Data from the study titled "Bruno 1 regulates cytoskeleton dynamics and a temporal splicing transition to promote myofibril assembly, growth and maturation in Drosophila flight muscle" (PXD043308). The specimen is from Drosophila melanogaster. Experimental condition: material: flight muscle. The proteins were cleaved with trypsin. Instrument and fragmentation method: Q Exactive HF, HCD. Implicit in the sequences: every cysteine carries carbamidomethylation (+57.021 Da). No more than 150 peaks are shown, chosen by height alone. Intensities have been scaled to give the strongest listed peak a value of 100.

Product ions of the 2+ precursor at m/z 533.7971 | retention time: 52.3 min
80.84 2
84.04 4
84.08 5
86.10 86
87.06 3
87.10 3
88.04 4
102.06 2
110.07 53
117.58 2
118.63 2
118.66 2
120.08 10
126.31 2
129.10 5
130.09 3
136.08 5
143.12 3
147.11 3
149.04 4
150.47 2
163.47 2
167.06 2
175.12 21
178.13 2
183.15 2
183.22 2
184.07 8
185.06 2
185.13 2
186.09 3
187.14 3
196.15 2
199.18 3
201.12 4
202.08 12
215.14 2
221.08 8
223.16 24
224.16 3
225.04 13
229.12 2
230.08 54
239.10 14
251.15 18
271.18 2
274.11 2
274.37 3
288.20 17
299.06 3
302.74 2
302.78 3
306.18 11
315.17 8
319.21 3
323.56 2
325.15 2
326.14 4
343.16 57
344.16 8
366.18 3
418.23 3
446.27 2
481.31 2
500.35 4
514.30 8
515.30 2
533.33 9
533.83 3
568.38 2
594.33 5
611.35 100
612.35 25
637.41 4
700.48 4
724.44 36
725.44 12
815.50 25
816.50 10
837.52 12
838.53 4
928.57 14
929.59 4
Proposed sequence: NDILPPELR [secure, 99%]
Formula: C47H79N13O15 | Theoretical neutral mass: 1065.5819 Da | Explained intensity: 61% | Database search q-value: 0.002 | Measured neutral mass: 1065.580 Da | Order not fixed by the main ion series: N1-D2, P6-E7
Fragment matches: E-H2O immonium (84.04), L/I immonium (86.10), a1 (87.06), L/I immonium isotope (87.10), D immonium (88.04), E immonium (102.06), y1 (175.12), internal DI-CO (201.12), a2 (202.08), internal DI (229.12), b2 (230.08), y2-NH3 (271.18), y2 (288.20), y5++ (306.18), a3 (315.17), b3-H2O (325.15), b3-NH3 (326.14), b3 (343.16), b3 isotope (344.16), y4 (514.30), y4 isotope (515.30), y5-NH3 (594.33), y5 (611.35), y5 isotope (612.35), y6 (724.44), y6 isotope (725.44), y7 (837.52), y7 isotope (838.53)